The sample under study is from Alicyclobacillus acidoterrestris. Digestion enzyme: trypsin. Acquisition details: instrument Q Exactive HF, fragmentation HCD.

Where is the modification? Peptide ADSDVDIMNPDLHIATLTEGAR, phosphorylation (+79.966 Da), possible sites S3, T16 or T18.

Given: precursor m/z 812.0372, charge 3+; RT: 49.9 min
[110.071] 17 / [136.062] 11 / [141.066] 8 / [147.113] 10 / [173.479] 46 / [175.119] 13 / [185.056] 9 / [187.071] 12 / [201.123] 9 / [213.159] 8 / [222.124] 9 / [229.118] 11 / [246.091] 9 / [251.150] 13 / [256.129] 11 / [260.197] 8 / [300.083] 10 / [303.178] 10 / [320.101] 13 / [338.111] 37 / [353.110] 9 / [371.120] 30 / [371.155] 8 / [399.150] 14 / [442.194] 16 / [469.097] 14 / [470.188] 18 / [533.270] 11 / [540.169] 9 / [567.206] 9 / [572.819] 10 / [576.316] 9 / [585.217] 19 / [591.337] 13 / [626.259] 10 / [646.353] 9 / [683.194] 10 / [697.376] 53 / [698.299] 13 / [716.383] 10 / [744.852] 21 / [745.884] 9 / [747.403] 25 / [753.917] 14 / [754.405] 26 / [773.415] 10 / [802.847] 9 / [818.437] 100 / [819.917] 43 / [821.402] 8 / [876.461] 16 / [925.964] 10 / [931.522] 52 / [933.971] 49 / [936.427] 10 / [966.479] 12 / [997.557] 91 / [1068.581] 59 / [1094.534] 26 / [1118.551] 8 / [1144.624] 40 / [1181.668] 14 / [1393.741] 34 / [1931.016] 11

Site assignment: S3 (ADS[+79.9663]DVDIMNPDLHIATLTEGAR). Take y(13)++ at 697.376, y(8)+ at 818.437 and y(10)+ at 1068.581: this evidence fits S3 and not T16. It is S3, and not T18, that fits y(13)++ at 697.376, y(8)+ at 818.437 and y(10)+ at 1068.581.

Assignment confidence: secure
What each peak is:
- imm(H), 110.07
- y(1)+, 175.12
- b(2)+, 187.07
- int(DI-CO), 201.12
- int(DI), 229.12
- int(MN), 246.09
- int(LH), 251.15
- y(3)+, 303.18
- b(4)-H3PO4+, 371.12
- b(4)+, 469.10
- b(5)-H3PO4+, 470.19
- y(5)+, 533.27
- int(PDLHI), 576.32
- b(6)-H3PO4+, 585.22
- y(11)++, 591.34
- y(6)+, 646.35
- b(6)+, 683.19
- y(13)++, 697.38
- b(7)-H3PO4+, 698.30
- y(14)-NH3++, 745.88
- y(7)+, 747.40
- y(14)++, 754.41
- y(8)+, 818.44
- y(15)++, 819.92
- y(16)++, 876.46
- y(9)+, 931.52
- y(17)++, 933.97
- y(10)+, 1068.58
- y(11)+, 1181.67
- y(13)+, 1393.74